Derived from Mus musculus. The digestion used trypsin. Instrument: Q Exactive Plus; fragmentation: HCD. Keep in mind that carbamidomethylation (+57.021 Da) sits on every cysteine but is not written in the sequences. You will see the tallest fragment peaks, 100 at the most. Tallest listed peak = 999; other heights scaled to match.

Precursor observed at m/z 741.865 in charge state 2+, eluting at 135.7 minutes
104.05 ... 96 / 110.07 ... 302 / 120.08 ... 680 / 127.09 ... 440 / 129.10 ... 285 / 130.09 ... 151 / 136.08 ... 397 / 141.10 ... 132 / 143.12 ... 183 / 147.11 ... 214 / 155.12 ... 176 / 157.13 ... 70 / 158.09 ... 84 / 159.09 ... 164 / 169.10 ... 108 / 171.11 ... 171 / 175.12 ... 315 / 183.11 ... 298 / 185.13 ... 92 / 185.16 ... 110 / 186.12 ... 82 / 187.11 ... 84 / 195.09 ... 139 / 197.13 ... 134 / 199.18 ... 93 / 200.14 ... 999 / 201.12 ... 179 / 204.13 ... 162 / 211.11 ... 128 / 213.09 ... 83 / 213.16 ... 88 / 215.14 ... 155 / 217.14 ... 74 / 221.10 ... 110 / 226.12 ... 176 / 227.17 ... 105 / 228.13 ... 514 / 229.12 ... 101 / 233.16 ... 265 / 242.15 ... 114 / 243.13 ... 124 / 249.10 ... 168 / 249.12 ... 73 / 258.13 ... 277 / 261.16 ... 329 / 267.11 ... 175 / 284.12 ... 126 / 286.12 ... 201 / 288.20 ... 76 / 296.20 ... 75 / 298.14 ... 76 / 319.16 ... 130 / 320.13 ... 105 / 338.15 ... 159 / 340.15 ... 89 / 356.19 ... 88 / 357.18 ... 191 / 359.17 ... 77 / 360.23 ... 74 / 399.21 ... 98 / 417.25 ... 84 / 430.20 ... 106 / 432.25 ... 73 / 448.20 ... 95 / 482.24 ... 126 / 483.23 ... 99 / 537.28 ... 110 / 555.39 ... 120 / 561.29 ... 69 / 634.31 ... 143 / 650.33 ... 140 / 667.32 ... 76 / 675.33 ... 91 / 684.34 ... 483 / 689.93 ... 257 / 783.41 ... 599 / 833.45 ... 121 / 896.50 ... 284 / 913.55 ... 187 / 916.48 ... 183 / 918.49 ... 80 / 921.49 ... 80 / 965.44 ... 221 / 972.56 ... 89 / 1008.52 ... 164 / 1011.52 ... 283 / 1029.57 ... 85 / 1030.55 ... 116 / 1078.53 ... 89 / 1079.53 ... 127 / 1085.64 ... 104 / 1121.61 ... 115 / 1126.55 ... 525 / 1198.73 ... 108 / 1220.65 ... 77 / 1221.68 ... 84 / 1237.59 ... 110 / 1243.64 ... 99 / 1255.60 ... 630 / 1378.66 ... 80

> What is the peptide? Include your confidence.
NLEDDIVFNTFR - 99%

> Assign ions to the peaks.
175.12 = y1 | 537.28 = y4 | 684.34 = y5 | 783.41 = y6 | 896.50 = y7 | 1011.52 = y8 | 1126.55 = y9 | 1255.60 = y10 | 228.13 = b2 | 357.18 = b3 | 158.09 = y1-NH3 | 667.32 = y5-NH3 | 1237.59 = y10-H2O | 211.11 = b2-NH3 | 340.15 = b3-NH3 | 200.14 = a2 | 360.23 = int(IVF) | 120.08 = immonium F